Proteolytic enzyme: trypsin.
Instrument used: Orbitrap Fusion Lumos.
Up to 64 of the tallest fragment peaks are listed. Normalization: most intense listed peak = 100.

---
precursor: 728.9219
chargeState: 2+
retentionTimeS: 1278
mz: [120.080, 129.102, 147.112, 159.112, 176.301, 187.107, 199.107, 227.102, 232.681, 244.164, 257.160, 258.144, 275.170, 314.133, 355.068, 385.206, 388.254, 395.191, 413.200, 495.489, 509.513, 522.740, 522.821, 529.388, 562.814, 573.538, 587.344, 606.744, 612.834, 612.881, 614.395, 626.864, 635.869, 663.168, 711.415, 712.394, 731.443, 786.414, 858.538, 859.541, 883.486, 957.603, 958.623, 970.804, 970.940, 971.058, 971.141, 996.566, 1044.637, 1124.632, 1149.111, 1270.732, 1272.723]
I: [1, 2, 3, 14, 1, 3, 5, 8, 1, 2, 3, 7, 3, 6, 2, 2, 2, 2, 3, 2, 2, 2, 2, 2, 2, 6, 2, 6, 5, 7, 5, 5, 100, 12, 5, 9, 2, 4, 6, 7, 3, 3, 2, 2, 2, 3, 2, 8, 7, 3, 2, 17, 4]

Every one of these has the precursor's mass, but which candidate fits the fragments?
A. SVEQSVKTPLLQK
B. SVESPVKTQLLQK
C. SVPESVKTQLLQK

C = SVPESVKTQLLQK. Matched b and y ion counts: 6 for A, 8 for B and 12 for C.

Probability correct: 0.99
Peak identities:
m/z 129.10: y1-18
m/z 147.11: y1
m/z 159.11: a2
m/z 187.11: b2
m/z 199.11: int PE-28
m/z 227.10: int PE
m/z 257.16: y2-18
m/z 258.14: y2-17
m/z 275.17: y2
m/z 314.13: int PES
m/z 385.21: a4
m/z 388.25: y3
m/z 395.19: b4-18
m/z 413.20: b4
m/z 522.82: y9(2+)
m/z 587.34: y10(2+)
m/z 626.86: y11-18(2+)
m/z 635.87: y11(2+)
m/z 858.54: y7
m/z 859.54: y7 13C
m/z 957.60: y8
m/z 1044.64: y9
m/z 1270.73: y11